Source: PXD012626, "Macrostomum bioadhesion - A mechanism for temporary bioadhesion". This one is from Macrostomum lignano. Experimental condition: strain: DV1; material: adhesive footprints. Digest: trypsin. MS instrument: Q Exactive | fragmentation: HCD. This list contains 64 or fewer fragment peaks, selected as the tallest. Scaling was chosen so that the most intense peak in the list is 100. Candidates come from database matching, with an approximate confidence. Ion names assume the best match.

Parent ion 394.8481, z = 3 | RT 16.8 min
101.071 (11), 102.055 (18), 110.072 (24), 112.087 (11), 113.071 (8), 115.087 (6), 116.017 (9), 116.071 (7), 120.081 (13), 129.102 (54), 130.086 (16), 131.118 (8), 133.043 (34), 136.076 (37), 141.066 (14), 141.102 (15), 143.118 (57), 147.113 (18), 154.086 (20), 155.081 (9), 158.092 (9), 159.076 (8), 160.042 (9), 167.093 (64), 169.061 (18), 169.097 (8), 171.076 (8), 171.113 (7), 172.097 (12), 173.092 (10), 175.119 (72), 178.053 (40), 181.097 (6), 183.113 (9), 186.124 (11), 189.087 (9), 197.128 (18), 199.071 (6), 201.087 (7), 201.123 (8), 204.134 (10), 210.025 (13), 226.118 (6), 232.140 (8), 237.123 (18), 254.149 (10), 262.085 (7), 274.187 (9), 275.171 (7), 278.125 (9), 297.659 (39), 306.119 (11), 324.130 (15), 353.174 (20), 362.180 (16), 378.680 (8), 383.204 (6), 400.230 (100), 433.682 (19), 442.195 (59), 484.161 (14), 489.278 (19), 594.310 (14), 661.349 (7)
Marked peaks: y3 400.230; y1 175.119; y6^2 442.195; y4^2 297.659; Imm-C(cam) 133.043; Imm-H 110.072; y5-18^2 353.174; y6-17^2 433.682; a1 102.055; b2-18 169.061; y5^2 362.180; y4 594.310; internal C[Carbamidomethyl]EH[Carbamidomethyl] 484.161; Imm-R-17 112.087; Imm-Q 101.071; y1-17 158.092; a2 159.076; y3-17 383.204
Proposed peptide: EGLC[Carbamidomethyl]EH[Carbamidomethyl]PQR
Confidence: strong
PTMs: carbamidomethylation on C4 and carbamidomethylation on H6
Calculated monoisotopic mass: 1181.5248 Da
Precursor mass error: -1.9 ppm
Intensity explained: 42%
Bond coverage: 5 of 8
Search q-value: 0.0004
Stretches of unproven order: E1-L3, P7-Q8